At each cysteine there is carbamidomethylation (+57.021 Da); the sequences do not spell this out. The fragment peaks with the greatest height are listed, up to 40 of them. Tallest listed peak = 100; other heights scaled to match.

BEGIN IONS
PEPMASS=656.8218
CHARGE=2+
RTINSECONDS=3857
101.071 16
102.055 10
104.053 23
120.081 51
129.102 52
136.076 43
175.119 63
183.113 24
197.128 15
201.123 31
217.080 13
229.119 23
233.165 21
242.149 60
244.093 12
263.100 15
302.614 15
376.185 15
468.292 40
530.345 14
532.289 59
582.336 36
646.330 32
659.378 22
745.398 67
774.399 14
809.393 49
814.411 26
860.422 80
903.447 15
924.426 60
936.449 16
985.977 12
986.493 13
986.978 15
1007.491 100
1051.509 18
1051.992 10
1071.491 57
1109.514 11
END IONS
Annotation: 175.119 -> y1+, 532.289 -> y4+, 646.330 -> y5+, 809.393 -> y6+, 924.426 -> y7+, 1071.491 -> y8+, 242.149 -> b3+, 468.292 -> y4-CH4SO+, 582.336 -> y5-CH4SO+, 745.398 -> y6-CH4SO+, 860.422 -> y7-CH4SO+, 1007.491 -> y8-CH4SO+, 101.071 -> a2+, 263.100 -> FD internal, 376.185 -> IFD internal, 104.053 -> immonium M, 120.081 -> immonium F, 136.076 -> immonium Y
Call: GAIFDYNPLM(ox)R
Certainty: high, 99%
Could also be: none close
PTMs: oxidation on M10
Formula: C59H89N15O17S
Calculated monoisotopic mass: 1311.6282 Da
Mass error: +0.7 ppm
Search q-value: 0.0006
Protein: Uncharacterized protein (ASPBRDRAFT_193969, A0A1L9UUE7)
Position in protein: 885-895
Protein's organism: Aspergillus brasiliensis
Measured neutral mass: 1311.629 Da
Order not shown by the fragments: G1-I3, P8-M10

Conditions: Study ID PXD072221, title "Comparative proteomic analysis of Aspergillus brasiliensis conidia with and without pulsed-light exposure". Biological source: Aspergillus brasiliensis CBS 101740. Experimental condition: strain: CBS 101740; material: conidia; treatment: untreated control; dose: 0 J/cm2. Peptides were generated by digestion with trypsin. Instrument for these spectra: Q Exactive HF.